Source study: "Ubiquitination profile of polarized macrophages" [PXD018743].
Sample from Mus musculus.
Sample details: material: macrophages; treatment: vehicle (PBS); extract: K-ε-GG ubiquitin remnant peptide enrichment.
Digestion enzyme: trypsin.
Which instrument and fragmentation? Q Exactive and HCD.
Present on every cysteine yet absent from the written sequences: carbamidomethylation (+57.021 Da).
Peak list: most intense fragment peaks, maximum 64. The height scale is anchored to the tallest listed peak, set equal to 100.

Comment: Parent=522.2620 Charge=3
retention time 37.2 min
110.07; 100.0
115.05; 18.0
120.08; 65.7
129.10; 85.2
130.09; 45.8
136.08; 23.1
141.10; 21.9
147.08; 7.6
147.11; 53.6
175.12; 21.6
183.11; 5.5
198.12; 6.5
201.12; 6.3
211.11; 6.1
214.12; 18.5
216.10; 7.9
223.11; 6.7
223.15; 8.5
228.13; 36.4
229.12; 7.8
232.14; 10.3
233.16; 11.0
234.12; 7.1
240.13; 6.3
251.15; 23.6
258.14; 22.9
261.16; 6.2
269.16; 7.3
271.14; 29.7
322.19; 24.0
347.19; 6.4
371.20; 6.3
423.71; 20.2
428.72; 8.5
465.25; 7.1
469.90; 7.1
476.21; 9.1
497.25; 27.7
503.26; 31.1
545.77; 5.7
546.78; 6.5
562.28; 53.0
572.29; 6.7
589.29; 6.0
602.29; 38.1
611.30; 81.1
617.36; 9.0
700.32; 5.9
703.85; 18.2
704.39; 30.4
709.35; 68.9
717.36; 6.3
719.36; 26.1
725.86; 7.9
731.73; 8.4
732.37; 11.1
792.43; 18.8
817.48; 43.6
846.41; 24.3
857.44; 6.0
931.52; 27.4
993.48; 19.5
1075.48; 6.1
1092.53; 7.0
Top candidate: TK(gg)EVFHFSQAEK
ID confidence: near certain
Other contenders: none
Modifications: a diglycine remnant of ubiquitin on K2
Chemical formula: C70H105N19O22
Explained intensity: 59%
Bond coverage: 10 of 11
Protein: E3 ubiquitin-protein transferase MAEA (Maea, Q4VC33)
Protein positions: 381-392
Protein's organism: Mus musculus
Interpreted peaks:
m/z 110.07: immonium H
m/z 120.08: immonium F
m/z 129.10: y1-H2O
m/z 130.09: y1-NH3
m/z 147.11: y1
m/z 201.12: internal-EV-CO
m/z 211.11: internal-EV-H2O
m/z 216.10: internal-SQ
m/z 229.12: internal-EV
m/z 258.14: y2-H2O
m/z 347.19: y3
m/z 423.71: y7++
m/z 428.72: b6++
m/z 497.25: y8++
m/z 545.77: b8++
m/z 546.78: y9++
m/z 562.28: y5
m/z 602.29: y10-H2O++
m/z 611.30: y10++
m/z 709.35: y6
m/z 719.36: b5
m/z 732.37: y11++
m/z 846.41: y7
m/z 993.48: y8
m/z 1092.53: y9